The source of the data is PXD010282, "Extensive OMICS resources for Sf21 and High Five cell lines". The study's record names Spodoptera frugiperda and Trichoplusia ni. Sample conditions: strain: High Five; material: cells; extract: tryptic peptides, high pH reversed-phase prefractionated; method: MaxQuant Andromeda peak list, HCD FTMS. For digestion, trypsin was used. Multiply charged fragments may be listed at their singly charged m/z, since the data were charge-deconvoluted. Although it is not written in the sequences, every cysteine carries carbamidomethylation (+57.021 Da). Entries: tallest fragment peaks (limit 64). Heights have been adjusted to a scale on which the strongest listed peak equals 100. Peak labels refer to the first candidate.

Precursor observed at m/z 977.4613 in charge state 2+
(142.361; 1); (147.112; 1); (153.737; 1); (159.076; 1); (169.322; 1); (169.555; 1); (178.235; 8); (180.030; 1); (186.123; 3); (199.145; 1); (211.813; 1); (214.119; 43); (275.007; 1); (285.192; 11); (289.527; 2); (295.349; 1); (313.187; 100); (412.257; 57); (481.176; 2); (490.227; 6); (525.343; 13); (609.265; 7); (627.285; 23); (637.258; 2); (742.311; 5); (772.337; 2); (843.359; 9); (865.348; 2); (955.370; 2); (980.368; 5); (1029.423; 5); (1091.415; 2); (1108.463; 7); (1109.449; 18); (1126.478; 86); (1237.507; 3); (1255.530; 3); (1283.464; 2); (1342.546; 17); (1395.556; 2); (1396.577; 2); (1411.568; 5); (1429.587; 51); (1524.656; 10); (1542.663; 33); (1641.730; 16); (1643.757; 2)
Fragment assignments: 147.112 y1 +K, 490.227 y4 +NND, 627.285 y5 +H, 742.311 y6 +D, 843.359 y7 +T, 1029.423 y9 +GE, 1126.478 y10 +P, 1255.530 y11 +E, 1342.546 y12 +S, 1429.587 y13 +S, 1542.663 y14 +L, 1641.730 y15 +V, 214.119 b2 +(+43.01)-GL, 313.187 b3 +V, 412.257 b4 +V, 525.343 b5 +L, 955.370 y8-NH3, 1108.463 y10-H2O, 1109.449 y10-NH3, 1237.507 y11-H2O, 1411.568 y13-H2O, 1524.656 y14-H2O, 186.123 a2, 285.192 a3, 199.145 internal VV, 481.176 internal DHNN, 637.258 internal PGETDH
Call: (+43.01)-GLVVLSSEPGETDHNNDK, probability 0.90
Calculated mass: 1952.9076 Da | Precursor mass error: +0.2 ppm | Bonds covered: 13 of 17 | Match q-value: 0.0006 | Residues the ladder does not order: G1-L2, G10-E11, N15-D17